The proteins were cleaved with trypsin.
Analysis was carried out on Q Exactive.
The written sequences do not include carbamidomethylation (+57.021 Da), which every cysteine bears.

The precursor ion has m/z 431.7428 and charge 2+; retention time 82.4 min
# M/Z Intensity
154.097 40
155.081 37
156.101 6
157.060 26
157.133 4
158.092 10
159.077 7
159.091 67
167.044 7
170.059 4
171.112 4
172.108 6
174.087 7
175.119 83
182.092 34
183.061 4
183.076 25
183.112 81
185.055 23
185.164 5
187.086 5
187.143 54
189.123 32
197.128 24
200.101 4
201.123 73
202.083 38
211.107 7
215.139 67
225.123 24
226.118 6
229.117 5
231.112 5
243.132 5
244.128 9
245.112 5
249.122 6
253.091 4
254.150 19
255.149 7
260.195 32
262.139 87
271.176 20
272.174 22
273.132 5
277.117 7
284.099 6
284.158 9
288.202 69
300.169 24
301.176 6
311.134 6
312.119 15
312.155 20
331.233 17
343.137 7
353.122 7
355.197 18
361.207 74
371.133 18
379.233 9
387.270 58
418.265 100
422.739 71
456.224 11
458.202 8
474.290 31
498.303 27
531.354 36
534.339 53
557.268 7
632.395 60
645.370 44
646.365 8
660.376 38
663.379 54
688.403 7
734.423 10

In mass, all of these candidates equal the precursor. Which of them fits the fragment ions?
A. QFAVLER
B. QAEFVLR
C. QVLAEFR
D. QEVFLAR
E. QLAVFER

Option B. Count of matched b and y ions: 2 for A, 7 for B, 2 for C, 2 for D and 2 for E.

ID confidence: 99%
Fragment matches:
* 158.092 = y1-NH3+
* 172.108 = a2+
* 175.119 = y1+
* 182.092 = b2-H2O+
* 183.076 = b2-NH3+
* 200.101 = b2+
* 271.176 = y2-NH3+
* 288.202 = y2+
* 311.134 = b3-H2O+
* 312.119 = b3-NH3+
* 387.270 = y3+
* 422.739 = p-H2O++
* 458.202 = b4-H2O+
* 534.339 = y4+
* 557.268 = b5-H2O+
* 645.370 = y5-H2O+
* 663.379 = y5+
* 734.423 = y6+